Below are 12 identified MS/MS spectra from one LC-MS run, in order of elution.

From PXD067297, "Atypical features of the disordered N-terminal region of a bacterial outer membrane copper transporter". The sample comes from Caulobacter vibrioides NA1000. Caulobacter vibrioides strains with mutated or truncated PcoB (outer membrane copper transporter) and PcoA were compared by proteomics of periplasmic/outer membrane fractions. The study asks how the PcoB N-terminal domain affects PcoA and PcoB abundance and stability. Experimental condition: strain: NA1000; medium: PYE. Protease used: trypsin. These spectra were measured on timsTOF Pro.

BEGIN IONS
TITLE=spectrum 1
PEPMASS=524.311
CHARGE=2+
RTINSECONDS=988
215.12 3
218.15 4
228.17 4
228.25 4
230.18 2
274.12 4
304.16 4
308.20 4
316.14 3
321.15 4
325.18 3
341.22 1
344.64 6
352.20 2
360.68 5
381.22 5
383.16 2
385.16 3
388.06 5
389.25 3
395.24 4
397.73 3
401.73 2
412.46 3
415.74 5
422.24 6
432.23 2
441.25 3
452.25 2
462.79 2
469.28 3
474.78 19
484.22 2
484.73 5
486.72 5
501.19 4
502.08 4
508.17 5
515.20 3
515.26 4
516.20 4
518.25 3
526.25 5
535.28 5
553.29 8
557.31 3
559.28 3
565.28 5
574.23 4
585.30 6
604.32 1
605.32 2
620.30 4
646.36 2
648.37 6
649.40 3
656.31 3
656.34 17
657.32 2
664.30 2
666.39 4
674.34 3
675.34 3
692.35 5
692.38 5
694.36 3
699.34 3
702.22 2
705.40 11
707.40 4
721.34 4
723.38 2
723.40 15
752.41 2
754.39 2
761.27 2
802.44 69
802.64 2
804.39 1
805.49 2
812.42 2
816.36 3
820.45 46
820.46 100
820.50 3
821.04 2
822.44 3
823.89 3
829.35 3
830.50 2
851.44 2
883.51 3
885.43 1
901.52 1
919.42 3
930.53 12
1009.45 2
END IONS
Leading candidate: VKPGLTAYAK
Match confidence: 0.99
Modified residues: none; Bonds covered: 9 of 9; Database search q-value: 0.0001
Peak labels: 820.46 (y8), 802.44 (y8-H2O), 474.78 (y9 2+), 723.40 (y7), 930.53 (y9-H2O), 705.40 (y7-H2O), 553.29 (y5), 648.37 (y6-H2O), 535.28 (y5-H2O), 415.74 (b8 2+), 381.22 (y3), 228.17 (b2), 218.15 (y2), 308.20 (b3-NH3), 666.39 (y6), 649.40 (b7-H2O), 883.51 (b9-H2O), 325.18 (y6-NH3 2+), 452.25 (y4), 401.73 (y8-H2O 2+), 901.52 (b9)

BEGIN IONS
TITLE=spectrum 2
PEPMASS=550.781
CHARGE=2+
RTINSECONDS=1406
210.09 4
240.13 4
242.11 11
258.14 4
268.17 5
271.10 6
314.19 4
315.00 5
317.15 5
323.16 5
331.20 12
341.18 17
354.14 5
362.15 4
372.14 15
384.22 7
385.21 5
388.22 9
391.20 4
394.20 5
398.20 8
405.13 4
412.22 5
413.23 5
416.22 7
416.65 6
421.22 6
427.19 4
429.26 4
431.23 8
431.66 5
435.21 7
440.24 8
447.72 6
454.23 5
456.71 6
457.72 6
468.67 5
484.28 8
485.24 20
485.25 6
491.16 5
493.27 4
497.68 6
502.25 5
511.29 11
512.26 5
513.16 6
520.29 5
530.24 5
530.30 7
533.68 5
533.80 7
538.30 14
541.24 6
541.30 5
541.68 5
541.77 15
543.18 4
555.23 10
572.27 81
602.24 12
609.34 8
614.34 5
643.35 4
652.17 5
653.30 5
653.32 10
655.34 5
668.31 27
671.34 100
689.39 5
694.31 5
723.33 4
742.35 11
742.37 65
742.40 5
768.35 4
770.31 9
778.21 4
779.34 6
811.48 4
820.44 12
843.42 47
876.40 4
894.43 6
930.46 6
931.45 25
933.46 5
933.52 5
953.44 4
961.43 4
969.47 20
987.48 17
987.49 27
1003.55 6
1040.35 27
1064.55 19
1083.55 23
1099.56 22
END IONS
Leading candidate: LGSTAVSITHD
Match confidence: 0.99
Modified residues: none; Bonds covered: 8 of 10; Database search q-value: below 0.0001
Peak labels: 671.34 (y6), 572.27 (y5), 742.37 (y7), 843.42 (y8), 969.47 (y10-H2O), 485.24 (y4), 341.18 (b4-H2O), 987.48 (y10), 541.77 (prec-H2O 2+), 511.29 (b6-H2O), 653.32 (y6-H2O), 930.46 (y9), 271.10 (y2), 317.15 (int. GSTA), 412.22 (b5-H2O), 354.14 (y3-H2O), 240.13 (b3-H2O), 258.14 (b3)

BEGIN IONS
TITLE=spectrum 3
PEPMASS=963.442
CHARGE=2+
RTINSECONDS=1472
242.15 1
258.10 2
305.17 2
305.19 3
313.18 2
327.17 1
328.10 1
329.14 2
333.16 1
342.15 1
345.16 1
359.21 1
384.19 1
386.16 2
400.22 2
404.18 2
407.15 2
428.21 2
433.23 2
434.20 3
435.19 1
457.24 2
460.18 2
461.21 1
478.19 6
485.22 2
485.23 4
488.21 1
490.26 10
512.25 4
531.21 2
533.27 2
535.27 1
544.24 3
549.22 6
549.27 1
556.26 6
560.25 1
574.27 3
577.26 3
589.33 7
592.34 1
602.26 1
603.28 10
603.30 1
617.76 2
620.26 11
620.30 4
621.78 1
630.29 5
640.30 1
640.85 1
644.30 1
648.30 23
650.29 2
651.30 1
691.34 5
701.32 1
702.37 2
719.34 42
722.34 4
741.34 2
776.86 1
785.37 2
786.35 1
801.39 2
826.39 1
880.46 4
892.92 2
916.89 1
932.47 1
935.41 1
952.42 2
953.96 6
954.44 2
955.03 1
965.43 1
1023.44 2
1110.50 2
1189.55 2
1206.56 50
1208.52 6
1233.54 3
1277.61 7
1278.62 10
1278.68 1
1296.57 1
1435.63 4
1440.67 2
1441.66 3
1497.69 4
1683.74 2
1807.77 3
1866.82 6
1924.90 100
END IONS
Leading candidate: AAVDAGYAPNDYQVGQTGK as its M+1 isotope
Match confidence: 0.90
Modified residues: none; Bonds covered: 10 of 18
Peak labels: 1924.90 (prec), 1206.56 (y11), 719.34 (b8), 648.30 (b7), 490.26 (y5), 1278.62 (y12 13C), 1277.61 (y12), 589.33 (y6), 953.96 (prec-H2O 2+), 1208.52 (b12), 630.29 (b7-H2O), 691.34 (a8), 620.30 (a7), 1435.63 (b14), 485.23 (b6), 880.46 (y8), 1497.69 (y14), 305.19 (y3), 1441.66 (y13 13C), 428.21 (b5), 1440.67 (y13), 1683.74 (y16), 954.44 (prec-NH3 2+), 457.24 (a6), 1189.55 (y11-NH3), 400.22 (a5), 242.15 (b3), 701.32 (b8-H2O)

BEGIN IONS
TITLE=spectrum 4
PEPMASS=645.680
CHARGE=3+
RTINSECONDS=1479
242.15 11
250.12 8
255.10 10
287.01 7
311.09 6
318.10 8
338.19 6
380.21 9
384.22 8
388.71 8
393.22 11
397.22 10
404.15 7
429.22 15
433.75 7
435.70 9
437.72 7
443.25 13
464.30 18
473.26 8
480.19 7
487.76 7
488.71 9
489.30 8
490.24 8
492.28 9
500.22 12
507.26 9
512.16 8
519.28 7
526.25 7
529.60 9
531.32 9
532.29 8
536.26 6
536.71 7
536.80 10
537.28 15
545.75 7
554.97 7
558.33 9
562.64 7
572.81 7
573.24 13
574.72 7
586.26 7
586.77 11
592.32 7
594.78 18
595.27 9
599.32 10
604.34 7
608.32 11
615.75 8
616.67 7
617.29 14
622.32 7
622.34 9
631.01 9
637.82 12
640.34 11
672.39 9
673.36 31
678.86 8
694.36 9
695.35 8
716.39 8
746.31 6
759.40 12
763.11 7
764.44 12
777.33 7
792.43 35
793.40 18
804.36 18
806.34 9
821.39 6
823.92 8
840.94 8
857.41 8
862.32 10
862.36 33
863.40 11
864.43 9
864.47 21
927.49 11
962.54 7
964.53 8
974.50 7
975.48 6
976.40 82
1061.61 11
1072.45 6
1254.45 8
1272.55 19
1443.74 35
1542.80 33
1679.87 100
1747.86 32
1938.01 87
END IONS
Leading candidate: AALHVSNVAVVDSNGKPTR
Match confidence: 0.99
Modified residues: none; Bonds covered: 11 of 18; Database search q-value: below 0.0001
Peak labels: 1679.87 (y16), 1443.74 (y14), 792.43 (b8), 1542.80 (y15), 464.30 (a5), 429.22 (y8-NH3 2+), 759.40 (y7), 764.44 (a8), 393.22 (b4), 1061.61 (b11), 536.80 (y10 2+), 380.21 (y7 2+), 672.39 (y6), 492.28 (b5), 558.33 (y5), 531.32 (b11 2+), 857.41 (y8-NH3), 678.86 (y13 2+), 473.26 (b10-NH3 2+), 384.22 (int. NVAV), 962.54 (b10), 437.72 (y8 2+)

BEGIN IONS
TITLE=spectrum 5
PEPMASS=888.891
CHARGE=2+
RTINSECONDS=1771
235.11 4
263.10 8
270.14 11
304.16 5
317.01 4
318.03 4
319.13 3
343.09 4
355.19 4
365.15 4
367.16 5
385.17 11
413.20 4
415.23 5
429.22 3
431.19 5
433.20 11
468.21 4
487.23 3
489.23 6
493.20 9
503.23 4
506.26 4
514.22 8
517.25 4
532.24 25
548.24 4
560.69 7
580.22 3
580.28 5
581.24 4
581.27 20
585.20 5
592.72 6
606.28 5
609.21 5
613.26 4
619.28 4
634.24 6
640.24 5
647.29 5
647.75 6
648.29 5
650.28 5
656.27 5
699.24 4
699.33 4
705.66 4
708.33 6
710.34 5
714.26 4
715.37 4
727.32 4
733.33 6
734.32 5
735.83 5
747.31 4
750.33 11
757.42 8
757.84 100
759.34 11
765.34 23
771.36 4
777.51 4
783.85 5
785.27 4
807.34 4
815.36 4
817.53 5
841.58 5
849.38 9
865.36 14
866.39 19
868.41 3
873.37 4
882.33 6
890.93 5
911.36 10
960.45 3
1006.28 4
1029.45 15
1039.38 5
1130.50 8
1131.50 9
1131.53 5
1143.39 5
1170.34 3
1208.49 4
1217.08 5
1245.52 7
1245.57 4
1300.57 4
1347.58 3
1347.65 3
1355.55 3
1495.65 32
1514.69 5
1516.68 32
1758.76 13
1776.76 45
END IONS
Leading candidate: FDPATDTYTGQFEER
Match confidence: 0.99
Modified residues: none; Bonds covered: 12 of 14; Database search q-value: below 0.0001
Peak labels: 757.84 (y13 2+), 1776.76 (prec), 532.24 (b5), 765.34 (y6), 866.39 (y7), 1029.45 (y8), 385.17 (int. DPAT), 433.20 (y3), 270.14 (int. PAT), 1131.50 (y9 13C), 849.38 (y7-NH3), 263.10 (b2), 1130.50 (y9), 1245.52 (y10), 708.33 (y5), 304.16 (y2), 580.28 (y4), 431.19 (b4), 1514.69 (y13), 815.36 (y14 2+), 235.11 (a2)

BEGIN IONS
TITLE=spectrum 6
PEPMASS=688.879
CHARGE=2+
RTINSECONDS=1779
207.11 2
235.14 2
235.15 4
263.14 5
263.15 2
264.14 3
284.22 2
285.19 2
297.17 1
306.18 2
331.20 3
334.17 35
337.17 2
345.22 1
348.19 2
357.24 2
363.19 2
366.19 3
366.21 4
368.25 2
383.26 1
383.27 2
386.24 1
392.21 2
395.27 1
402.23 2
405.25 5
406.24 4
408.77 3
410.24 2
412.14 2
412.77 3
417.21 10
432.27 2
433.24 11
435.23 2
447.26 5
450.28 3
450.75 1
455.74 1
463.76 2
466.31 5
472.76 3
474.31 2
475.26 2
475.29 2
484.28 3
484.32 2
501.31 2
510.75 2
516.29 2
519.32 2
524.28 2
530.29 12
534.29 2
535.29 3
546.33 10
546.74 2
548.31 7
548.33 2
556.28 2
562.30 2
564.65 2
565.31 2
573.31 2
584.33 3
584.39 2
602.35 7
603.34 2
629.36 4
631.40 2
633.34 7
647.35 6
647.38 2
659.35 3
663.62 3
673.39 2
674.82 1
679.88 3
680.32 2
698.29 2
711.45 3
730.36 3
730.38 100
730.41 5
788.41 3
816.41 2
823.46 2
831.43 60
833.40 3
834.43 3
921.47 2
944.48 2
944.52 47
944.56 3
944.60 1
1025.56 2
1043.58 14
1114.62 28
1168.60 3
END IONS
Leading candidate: VYAVLTPAASAASR
Match confidence: 0.99
Modified residues: none; Bonds covered: 7 of 13; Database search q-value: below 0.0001
Peak labels: 730.38 (y8), 831.43 (y9), 944.52 (y10), 334.17 (b3), 1114.62 (y12), 1043.58 (y11), 433.24 (b4), 546.33 (b5), 633.34 (y7), 263.14 (b2), 405.25 (a4), 629.36 (b6-H2O), 679.88 (prec-H2O 2+), 472.76 (y10 2+), 306.18 (a3), 463.76 (y10-H2O 2+), 562.30 (y6), 235.14 (a2), 1025.56 (y11-H2O), 647.38 (b6)

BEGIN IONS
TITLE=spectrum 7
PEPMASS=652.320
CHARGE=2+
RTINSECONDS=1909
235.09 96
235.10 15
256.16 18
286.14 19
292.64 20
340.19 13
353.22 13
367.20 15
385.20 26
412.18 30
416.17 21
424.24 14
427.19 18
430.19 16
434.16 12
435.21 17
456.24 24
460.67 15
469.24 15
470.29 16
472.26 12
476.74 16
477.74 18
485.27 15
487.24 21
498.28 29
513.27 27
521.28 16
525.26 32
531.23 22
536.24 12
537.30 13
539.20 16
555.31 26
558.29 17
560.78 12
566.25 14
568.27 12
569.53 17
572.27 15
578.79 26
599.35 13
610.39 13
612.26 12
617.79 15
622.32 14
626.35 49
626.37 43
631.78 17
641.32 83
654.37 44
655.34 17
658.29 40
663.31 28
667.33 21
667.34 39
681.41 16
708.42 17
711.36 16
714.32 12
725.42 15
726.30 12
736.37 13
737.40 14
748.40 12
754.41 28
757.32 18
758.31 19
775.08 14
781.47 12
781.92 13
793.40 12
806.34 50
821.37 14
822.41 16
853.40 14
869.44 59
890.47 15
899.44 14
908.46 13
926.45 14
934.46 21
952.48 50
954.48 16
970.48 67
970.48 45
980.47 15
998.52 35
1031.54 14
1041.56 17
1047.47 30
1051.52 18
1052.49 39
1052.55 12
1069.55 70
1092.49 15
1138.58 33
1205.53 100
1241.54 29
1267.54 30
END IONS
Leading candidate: VLGDLGAGADTVSE
Match confidence: 0.99
Modified residues: none; Bonds covered: 8 of 13; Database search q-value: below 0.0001
Peak labels: 235.09 (y2), 1069.55 (b12), 869.44 (b10), 806.34 (y9), 952.48 (b11-H2O), 626.35 (b7), 970.48 (b11), 1138.58 (b13-H2O), 754.41 (b9), 555.31 (b6), 385.20 (b4), 286.14 (int. LGD), 1041.56 (a12), 435.21 (y4), 367.20 (b4-H2O), 537.30 (b6-H2O)

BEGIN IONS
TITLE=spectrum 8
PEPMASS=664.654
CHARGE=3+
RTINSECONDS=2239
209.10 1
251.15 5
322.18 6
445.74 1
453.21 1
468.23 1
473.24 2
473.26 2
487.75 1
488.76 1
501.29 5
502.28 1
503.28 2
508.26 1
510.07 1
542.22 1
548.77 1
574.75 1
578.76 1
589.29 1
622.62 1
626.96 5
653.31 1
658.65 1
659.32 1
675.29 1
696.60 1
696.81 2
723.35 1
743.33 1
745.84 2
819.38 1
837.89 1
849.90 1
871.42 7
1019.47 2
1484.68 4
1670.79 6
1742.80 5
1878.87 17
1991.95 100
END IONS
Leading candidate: IHAWTLGGHGDDMVPMVR
Match confidence: 0.90
Modified residues: none; Bonds covered: 7 of 17; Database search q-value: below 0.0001
Peak labels: 1991.95 (prec), 1878.87 (y17), 871.42 (y16 2+), 322.18 (b3), 1670.79 (y15), 626.96 (y17 3+), 251.15 (b2), 1484.68 (y14), 1019.47 (y9), 745.84 (b14 2+), 578.76 (y10 2+), 502.28 (y4), 508.26 (b4), 658.65 (prec-H2O 3+)

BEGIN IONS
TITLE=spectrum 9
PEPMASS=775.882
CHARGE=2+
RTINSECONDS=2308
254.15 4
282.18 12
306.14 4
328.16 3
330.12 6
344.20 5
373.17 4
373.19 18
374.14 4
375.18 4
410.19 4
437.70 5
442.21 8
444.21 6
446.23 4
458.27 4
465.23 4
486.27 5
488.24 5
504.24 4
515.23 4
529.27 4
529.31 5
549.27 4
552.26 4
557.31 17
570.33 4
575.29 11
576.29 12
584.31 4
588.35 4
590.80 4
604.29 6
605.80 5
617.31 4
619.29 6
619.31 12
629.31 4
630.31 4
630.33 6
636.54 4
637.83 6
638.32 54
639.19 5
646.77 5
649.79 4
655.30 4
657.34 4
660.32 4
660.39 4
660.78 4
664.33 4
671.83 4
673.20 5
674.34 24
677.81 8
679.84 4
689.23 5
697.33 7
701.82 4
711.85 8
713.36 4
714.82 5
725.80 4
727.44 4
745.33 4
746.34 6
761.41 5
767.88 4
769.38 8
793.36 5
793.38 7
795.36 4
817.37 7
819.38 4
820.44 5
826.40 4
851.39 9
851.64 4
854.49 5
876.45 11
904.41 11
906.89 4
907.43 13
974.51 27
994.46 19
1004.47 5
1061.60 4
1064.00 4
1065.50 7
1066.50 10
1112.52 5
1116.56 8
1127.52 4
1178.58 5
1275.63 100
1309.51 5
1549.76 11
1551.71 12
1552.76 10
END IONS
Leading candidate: AGFPIASNGDFEAVR
Match confidence: 0.99
Modified residues: none; Bonds covered: 7 of 14; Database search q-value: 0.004
Peak labels: 1275.63 (y12), 638.32 (y12 2+), 994.46 (y9), 373.19 (b4), 557.31 (b6), 907.43 (y8), 282.18 (int. PIA), 711.85 (y13 2+), 793.38 (y7), 1065.50 (y10), 1178.58 (y11), 486.27 (b5), 529.31 (a6), 458.27 (a5), 629.31 (y12-H2O 2+)

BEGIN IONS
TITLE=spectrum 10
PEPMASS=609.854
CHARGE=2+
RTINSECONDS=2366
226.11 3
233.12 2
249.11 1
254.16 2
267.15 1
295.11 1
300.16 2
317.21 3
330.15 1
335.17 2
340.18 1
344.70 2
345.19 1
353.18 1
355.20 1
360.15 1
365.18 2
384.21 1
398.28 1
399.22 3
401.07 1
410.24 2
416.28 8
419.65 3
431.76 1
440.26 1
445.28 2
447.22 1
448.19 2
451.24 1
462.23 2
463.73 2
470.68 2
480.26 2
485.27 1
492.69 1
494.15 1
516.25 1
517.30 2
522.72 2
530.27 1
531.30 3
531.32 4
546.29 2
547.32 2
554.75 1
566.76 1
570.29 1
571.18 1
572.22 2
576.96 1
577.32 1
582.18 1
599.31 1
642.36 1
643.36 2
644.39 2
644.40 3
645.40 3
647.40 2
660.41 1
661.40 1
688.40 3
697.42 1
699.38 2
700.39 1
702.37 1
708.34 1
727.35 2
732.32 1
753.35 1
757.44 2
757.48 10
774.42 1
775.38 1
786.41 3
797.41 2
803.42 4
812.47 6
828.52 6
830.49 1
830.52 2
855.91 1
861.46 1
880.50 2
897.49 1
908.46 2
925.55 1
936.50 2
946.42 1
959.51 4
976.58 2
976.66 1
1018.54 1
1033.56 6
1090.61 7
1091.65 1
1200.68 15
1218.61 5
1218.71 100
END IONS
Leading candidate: KDFAIIDVGLK
Match confidence: 0.99
Modified residues: none; Bonds covered: 8 of 10; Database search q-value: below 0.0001
Peak labels: 1218.71 (prec), 757.48 (y7), 416.28 (y4), 1090.61 (y10), 828.52 (y8), 803.42 (b7), 959.51 (b9), 531.32 (y5), 226.11 (b2-H2O), 786.41 (b7-NH3), 644.40 (y6), 688.40 (b6), 317.21 (y3), 480.26 (b9 2+), 344.70 (b6 2+), 462.23 (b4)

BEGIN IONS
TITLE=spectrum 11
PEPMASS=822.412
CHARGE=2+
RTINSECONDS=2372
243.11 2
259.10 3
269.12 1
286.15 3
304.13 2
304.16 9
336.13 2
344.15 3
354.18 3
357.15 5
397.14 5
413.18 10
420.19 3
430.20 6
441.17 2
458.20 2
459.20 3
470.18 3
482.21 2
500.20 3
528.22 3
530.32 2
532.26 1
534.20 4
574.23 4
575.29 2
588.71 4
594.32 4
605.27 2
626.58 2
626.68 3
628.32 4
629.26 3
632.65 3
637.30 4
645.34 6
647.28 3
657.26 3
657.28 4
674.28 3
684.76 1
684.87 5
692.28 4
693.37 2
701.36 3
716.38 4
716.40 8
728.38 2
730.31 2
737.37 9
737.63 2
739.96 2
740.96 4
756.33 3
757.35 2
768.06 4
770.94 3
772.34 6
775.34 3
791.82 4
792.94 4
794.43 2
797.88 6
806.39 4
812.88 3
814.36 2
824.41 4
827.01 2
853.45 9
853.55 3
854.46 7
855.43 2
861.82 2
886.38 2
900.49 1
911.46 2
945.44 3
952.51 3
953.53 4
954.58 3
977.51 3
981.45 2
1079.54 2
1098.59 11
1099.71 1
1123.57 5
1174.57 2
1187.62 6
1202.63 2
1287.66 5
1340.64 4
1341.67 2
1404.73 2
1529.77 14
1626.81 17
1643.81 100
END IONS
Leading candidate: NGANTSFVHALLDER
Match confidence: 0.99
Modified residues: none; Bonds covered: 8 of 14; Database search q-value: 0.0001
Peak labels: 1643.81 (prec), 1529.77 (y14), 304.16 (y2), 853.45 (y7), 716.40 (y6), 430.20 (a5), 357.15 (b4), 1287.66 (y11), 1340.64 (b13), 286.15 (y2-H2O), 701.36 (y12 2+), 952.51 (y8), 674.28 (b7-H2O), 981.45 (b10-H2O), 728.38 (y13-NH3 2+), 243.11 (b3), 458.20 (b5), 441.17 (b5-NH3)

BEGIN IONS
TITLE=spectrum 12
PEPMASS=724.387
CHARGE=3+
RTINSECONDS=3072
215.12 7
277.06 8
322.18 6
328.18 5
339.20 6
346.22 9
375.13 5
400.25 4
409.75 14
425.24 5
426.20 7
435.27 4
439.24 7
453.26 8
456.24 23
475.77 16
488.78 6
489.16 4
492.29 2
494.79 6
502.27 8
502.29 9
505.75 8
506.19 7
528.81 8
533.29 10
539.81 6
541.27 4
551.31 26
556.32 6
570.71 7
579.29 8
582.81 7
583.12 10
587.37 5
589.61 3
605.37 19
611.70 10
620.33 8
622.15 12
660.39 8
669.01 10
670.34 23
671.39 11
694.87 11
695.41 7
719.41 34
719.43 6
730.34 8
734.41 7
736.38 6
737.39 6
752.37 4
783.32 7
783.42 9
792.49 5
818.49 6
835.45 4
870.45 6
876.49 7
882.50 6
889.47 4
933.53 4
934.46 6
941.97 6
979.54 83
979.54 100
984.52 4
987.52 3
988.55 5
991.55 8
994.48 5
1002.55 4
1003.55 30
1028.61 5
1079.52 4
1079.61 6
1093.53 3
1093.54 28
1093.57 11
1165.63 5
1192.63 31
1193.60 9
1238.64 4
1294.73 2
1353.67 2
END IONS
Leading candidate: LHALGINVDC[+57.0215]VPVLDVPDPK
Match confidence: 0.99
Modified residues: carbamidomethylation on C10; Bonds covered: 13 of 19; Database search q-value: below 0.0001
Peak labels: 979.54 (y9), 1192.63 (b11), 1093.54 (b10), 456.24 (y4), 670.34 (y6), 605.37 (b6), 409.75 (b8 2+), 694.87 (b13 2+), 783.42 (y7), 882.50 (y8), 719.43 (b7), 322.18 (b3), 818.49 (b8), 539.81 (y10 2+), 587.37 (b6-H2O), 328.18 (int. VLD), 435.27 (b4), 1238.64 (y11), 933.53 (b9), 1353.67 (y12), 492.29 (b5)